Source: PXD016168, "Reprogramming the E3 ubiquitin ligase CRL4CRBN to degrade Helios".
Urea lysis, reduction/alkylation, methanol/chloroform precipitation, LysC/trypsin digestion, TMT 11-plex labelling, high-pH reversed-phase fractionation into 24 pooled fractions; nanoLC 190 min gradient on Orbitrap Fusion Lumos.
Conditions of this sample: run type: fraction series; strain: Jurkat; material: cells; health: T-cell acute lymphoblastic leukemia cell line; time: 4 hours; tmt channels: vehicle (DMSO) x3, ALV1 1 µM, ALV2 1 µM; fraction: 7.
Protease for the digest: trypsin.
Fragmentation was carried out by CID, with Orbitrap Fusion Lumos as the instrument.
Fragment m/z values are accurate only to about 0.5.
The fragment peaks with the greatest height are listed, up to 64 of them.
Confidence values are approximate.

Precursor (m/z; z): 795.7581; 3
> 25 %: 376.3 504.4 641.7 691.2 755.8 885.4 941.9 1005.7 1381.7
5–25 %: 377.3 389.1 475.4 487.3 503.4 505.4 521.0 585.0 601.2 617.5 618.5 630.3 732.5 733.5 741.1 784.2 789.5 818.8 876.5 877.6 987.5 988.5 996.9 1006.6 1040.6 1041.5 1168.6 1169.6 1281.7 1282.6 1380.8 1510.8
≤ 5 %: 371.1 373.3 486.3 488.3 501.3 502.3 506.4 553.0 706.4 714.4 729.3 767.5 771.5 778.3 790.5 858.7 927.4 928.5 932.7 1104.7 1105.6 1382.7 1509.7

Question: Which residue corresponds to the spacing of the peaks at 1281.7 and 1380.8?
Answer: The peaks are 99.1 apart, matching valine (V) with residue mass 99.1.

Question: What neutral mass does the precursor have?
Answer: 2384.252 Da, from (m/z − 1.00728) × 3.

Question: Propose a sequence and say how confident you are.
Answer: [+229.1629]-IYTC[+57.0215]C[+57.0215]IQLVESGDLQK[+229.1629], probability 0.99

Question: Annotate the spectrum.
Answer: [(376.3, "y1+"), (377.3, "y1+ 13C"), (486.3, "y2-H2O+"), (487.3, "y2-NH3+"), (503.4, "y7++"), (504.4, "y2+"), (505.4, "y2+ 13C"), (521.0, "b6++"), (553.0, "y8++"), (585.0, "b7++"), (617.5, "y3+"), (618.5, "y3+ 13C"), (641.7, "b8++"), (691.2, "b9++"), (714.4, "y4-H2O+"), (732.5, "y4+"), (733.5, "y4+ 13C"), (755.8, "b10++"), (767.5, "b4+"), (771.5, "y5-H2O+"), (789.5, "y5+"), (790.5, "y5+ 13C"), (876.5, "y6+"), (877.6, "y6+ 13C"), (885.4, "b13++"), (927.4, "b5+"), (941.9, "b14++"), (987.5, "y7-H2O+"), (988.5, "y7-NH3+"), (1005.7, "b15++ or y7+"), (1040.6, "b6+"), (1104.7, "y8+"), (1168.6, "b7+"), (1281.7, "b8+"), (1380.8, "b9+"), (1509.7, "b10+")]

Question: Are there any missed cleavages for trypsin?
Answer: None were missed.

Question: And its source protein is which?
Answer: Fanconi anemia group I protein (FANCI, Q9NVI1), residues 68 to 83.

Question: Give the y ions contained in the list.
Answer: y1, y2, y3, y4, y5, y6, y7 and y8.